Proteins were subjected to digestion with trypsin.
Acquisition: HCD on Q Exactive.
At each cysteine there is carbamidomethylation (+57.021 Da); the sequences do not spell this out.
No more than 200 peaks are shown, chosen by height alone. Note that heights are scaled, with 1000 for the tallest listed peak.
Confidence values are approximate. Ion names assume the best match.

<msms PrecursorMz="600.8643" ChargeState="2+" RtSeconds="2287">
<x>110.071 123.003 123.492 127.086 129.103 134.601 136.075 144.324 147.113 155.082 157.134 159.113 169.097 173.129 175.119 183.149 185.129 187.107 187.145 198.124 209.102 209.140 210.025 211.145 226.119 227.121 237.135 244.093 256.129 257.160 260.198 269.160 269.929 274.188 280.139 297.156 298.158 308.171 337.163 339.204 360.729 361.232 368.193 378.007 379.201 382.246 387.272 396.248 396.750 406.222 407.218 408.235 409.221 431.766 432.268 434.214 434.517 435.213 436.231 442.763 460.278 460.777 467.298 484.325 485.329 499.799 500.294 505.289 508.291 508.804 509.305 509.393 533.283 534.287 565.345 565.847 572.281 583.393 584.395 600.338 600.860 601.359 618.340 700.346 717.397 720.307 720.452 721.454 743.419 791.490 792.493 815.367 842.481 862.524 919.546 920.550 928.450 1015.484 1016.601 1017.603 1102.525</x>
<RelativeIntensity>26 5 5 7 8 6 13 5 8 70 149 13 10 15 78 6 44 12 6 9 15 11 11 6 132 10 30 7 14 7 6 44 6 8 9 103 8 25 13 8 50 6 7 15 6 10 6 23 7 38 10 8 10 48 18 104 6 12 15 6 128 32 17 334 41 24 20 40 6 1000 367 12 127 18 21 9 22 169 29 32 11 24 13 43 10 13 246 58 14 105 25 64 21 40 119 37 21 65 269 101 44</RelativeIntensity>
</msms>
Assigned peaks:
m/z 175.119: y_1
m/z 274.188: y_2
m/z 387.272: y_3
m/z 484.325: y_4
m/z 583.393: y_5
m/z 720.452: y_6
m/z 360.729: y_6^2
m/z 791.490: y_7
m/z 396.248: y_7^2
m/z 862.524: y_8
m/z 431.766: y_8^2
m/z 919.546: y_9
m/z 460.278: y_9^2
m/z 1016.601: y_10
m/z 508.804: y_10^2
m/z 565.345: y_11^2
m/z 185.129: b_2
m/z 339.204: b_4
m/z 618.340: b_7
m/z 257.160: y_2-17
m/z 467.298: y_4-17
m/z 500.294: y_10-17^2
m/z 157.134: a_2
m/z 600.860: precursor^2
m/z 127.086: int. PG-28
m/z 155.082: int. PG
m/z 183.149: int. LP-28
m/z 209.102: int. AH
m/z 209.140: int. HV-28
m/z 211.145: int. LP
m/z 226.119: int. PGA
m/z 237.135: int. HV
m/z 280.139: int. AAH
m/z 297.156: int. PGAA
m/z 308.171: int. AHV
m/z 337.163: int. GAAH
m/z 434.214: int. PGAAH
m/z 533.283: int. PGAAHV
m/z 110.071: imm. H
m/z 227.121: int. PGA isotope
m/z 298.158: int. PGAA isotope
m/z 361.232: y_6^2 isotope
m/z 396.750: y_7^2 isotope
m/z 432.268: y_8^2 isotope
m/z 435.213: int. PGAAH isotope
m/z 460.777: y_9^2 isotope
m/z 485.329: y_4 isotope
m/z 509.305: y_10^2 isotope
m/z 534.287: int. PGAAHV isotope
m/z 565.847: y_11^2 isotope
m/z 584.395: y_5 isotope
m/z 721.454: y_6 isotope
m/z 792.493: y_7 isotope
m/z 920.550: y_9 isotope
m/z 1017.603: y_10 isotope
Peptide call: ALPGAAHVPLVR (firm, 99%)
Mods: none
Calculated mass: 1199.7139 Da
Error: +0.1 ppm
Explained intensity: 85%
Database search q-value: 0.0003
Neutral mass: 1199.714 Da
Order not shown by the fragments: none
Another precursor seems to contribute: VSSLDQYAYR, 2+, precursor 601.30. Ions: b_2 187.107, y_3 409.221, y_4 572.281, y_5 700.346, y_6 815.367, y_7 928.450, y_8 1015.484